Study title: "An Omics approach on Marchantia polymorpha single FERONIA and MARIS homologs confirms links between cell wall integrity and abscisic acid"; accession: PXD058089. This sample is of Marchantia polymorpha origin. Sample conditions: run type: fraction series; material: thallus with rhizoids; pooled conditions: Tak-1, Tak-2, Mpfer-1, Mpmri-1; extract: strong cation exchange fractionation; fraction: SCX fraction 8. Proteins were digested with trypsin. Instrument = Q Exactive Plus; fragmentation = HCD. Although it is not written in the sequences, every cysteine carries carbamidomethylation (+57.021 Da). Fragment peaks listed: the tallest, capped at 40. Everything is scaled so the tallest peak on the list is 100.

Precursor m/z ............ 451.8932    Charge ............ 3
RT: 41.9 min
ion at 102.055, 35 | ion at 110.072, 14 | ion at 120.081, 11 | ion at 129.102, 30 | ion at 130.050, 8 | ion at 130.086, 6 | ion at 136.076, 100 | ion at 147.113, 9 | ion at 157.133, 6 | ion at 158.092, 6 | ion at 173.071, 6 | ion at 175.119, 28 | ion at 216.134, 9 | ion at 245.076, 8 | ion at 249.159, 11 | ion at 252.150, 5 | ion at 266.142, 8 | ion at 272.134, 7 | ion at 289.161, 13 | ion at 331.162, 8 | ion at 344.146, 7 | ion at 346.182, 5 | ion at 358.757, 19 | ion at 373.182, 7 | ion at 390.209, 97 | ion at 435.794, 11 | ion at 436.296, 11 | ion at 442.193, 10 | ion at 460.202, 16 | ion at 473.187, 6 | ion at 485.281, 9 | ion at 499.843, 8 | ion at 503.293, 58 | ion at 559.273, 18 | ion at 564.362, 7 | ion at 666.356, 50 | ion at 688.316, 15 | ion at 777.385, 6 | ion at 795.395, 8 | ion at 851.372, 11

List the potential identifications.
{"SKDEVEYLTNR": "99%"}

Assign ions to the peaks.
  102.06 Imm-E
  136.08 Imm-Y
  158.09 y1-NH3
  175.12 y1
  216.13 b2
  245.08 int. DE
  252.15 y4^2
  272.13 y2-NH3
  289.16 y2
  331.16 b3
  344.15 int. DEV
  373.18 y3-NH3
  390.21 y3
  442.19 b4-H2O
  460.20 b4
  473.19 int. DEVE
  485.28 y4-H2O
  503.29 y4
  559.27 b5
  666.36 y5
  688.32 b6
  777.39 y6-H2O
  795.40 y6
  851.37 b7

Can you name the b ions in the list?
b2, b3, b4, b5, b6 and b7.

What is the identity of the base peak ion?
For m/z 136.076, the assignment is Imm-Y: the immonium ion of tyrosine.